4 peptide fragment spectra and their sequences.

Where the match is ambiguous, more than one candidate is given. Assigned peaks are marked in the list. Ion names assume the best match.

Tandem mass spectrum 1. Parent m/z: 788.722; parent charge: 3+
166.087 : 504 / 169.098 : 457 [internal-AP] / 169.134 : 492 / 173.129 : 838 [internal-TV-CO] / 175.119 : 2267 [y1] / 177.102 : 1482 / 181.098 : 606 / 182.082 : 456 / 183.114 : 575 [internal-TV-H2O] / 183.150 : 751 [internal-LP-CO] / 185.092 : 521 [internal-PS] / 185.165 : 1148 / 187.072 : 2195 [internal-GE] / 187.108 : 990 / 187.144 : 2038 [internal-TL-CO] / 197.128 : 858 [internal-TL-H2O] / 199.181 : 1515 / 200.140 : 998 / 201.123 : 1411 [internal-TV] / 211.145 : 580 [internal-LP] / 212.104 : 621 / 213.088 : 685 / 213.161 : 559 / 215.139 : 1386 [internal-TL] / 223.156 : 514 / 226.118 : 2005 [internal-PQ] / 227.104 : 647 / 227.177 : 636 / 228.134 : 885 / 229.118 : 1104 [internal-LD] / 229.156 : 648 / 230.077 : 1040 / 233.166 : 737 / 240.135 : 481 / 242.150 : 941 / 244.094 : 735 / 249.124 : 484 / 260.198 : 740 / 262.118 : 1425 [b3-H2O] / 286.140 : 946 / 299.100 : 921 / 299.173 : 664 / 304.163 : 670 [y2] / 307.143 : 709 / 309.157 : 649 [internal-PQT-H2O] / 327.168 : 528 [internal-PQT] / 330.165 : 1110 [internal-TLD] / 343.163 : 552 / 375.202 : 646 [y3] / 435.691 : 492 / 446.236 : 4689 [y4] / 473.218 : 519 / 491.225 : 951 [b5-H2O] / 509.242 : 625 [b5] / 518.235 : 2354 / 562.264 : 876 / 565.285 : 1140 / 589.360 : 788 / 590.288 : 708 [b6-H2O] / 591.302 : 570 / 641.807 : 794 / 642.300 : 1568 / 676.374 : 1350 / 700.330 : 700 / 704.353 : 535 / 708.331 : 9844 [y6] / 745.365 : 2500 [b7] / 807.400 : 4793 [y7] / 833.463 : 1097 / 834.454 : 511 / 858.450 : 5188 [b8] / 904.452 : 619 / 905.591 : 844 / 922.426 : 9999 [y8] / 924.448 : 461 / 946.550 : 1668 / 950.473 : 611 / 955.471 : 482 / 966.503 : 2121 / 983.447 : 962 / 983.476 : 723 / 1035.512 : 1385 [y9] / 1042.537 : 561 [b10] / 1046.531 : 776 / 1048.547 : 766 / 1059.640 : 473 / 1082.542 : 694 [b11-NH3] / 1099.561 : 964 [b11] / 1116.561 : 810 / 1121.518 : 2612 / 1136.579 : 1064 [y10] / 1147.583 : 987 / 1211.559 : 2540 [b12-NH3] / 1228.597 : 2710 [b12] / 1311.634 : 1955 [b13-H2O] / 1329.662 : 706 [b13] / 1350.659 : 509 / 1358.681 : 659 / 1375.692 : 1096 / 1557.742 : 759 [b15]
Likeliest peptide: [Gln->pyro-Glu]-QAPQTVHLPSGETLDVFDAAER (almost certain, 99%)
Matched intensity: 59%
Cleavages seen: 14 of 21
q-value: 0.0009
From protein: Cytoplasmic aconitate hydratase (Aco1, P28271)
Order taken from the database: Q1-T5, V6-H7, P9-S10, F17-D18

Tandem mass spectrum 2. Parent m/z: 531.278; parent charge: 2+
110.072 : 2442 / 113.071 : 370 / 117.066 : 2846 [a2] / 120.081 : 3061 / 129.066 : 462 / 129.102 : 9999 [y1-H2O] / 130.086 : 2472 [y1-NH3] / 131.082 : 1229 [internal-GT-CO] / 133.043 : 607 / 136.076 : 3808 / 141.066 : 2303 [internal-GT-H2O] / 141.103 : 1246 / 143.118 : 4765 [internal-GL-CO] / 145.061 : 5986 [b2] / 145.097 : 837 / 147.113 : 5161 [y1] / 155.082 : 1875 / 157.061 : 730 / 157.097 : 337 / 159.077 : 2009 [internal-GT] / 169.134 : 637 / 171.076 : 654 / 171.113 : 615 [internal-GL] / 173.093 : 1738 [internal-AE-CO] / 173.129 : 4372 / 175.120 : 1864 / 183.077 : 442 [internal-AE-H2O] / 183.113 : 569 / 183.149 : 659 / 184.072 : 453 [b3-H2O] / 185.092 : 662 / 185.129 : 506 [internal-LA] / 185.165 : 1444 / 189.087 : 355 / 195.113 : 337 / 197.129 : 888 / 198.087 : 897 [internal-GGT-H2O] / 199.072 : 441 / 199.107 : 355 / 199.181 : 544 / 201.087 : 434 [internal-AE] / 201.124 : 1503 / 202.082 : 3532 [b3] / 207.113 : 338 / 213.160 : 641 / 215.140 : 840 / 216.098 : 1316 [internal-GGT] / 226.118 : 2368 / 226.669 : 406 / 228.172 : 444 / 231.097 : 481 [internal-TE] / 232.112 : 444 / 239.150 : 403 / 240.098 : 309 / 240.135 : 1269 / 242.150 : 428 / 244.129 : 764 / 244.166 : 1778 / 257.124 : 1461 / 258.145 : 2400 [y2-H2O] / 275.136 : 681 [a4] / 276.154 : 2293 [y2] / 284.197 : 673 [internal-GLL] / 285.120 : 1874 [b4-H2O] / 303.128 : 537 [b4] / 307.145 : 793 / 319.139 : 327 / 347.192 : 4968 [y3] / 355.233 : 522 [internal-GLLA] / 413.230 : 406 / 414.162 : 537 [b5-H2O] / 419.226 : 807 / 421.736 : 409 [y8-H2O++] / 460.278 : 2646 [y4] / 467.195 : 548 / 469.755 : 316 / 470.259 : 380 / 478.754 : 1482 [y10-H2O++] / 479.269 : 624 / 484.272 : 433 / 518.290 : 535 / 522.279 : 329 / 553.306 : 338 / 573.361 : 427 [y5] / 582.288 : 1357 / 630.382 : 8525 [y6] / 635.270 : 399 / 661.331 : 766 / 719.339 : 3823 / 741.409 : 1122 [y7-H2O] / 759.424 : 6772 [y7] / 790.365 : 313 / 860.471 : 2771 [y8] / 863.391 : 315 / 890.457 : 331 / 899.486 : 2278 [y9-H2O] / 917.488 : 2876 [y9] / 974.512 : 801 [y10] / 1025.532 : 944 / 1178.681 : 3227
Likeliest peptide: SGGTEGLLAEK (almost certain, 99%)
Matched intensity: 60%
Cleavages seen: 10 of 10
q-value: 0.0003
From protein: Signal recognition particle subunit SRP68 (Srp68, Q8BMA6)
Order taken from the database: none

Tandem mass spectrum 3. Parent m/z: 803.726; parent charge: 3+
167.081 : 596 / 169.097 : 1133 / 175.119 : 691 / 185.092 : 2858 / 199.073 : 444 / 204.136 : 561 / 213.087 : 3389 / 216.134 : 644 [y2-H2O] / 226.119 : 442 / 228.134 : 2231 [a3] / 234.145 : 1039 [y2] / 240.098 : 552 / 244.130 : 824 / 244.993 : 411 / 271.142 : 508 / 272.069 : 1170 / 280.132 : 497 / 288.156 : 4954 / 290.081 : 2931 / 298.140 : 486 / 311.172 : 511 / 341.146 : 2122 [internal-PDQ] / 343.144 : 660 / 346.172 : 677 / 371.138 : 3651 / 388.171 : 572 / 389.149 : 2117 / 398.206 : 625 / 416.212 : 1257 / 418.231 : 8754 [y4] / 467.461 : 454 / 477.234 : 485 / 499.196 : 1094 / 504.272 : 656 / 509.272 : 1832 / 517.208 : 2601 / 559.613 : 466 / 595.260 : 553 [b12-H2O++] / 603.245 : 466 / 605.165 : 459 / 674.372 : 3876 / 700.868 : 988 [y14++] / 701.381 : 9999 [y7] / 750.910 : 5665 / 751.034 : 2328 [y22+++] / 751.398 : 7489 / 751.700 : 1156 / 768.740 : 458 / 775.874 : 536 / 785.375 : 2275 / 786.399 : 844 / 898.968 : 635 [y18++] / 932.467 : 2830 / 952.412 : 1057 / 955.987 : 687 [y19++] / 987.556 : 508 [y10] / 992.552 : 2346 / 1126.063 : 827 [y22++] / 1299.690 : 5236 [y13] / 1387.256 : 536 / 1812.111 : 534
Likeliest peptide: ASPDQNASTHTPQSSAKPSVPSSK (highly likely, 90%)
Matched intensity: 34%
Cleavages seen: 9 of 23
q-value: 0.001
From protein: Clathrin interactor 1 (Clint1, Q99KN9)
Order taken from the database: A1-S2, P3-Q5, A7-H10, P12-S14, S15-K17, P18-V20, P21-S22, S23-K24

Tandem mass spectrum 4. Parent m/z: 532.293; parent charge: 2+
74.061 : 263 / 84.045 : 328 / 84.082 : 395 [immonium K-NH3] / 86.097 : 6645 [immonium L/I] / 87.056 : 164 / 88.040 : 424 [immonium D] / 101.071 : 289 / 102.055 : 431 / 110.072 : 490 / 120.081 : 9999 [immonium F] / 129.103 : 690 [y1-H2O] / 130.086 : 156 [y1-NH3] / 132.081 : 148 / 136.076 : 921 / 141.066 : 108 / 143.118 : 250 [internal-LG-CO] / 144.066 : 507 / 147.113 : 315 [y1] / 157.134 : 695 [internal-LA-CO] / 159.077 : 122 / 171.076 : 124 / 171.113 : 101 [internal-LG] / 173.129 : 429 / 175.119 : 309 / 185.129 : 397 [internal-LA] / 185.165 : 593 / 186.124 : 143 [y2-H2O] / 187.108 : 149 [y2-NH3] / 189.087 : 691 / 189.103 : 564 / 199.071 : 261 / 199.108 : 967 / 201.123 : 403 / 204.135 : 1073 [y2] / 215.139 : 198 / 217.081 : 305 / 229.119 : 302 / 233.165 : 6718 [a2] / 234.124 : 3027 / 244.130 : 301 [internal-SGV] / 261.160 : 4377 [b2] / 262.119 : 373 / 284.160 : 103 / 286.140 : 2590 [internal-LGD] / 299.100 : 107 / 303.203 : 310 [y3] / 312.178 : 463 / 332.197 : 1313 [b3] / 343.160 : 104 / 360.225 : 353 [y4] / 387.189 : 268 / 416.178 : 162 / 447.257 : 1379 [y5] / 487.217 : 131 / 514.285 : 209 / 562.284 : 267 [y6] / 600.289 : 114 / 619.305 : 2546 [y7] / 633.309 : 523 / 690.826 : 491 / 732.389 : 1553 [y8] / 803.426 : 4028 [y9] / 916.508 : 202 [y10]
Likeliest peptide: FLALGDSGVGK (almost certain, 99%)
Matched intensity: 76%
Cleavages seen: 10 of 10
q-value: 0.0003
From protein: Ras-related protein Rab-27A (Rab27a, Q9ERI2)
Order taken from the database: none

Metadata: The sample originates from Mus musculus. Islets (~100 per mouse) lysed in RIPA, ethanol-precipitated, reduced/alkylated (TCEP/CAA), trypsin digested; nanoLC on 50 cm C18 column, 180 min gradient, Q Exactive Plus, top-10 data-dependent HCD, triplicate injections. Digestion: trypsin. Where isotope peaks gave a fragment's charge, it was converted to its singly charged m/z.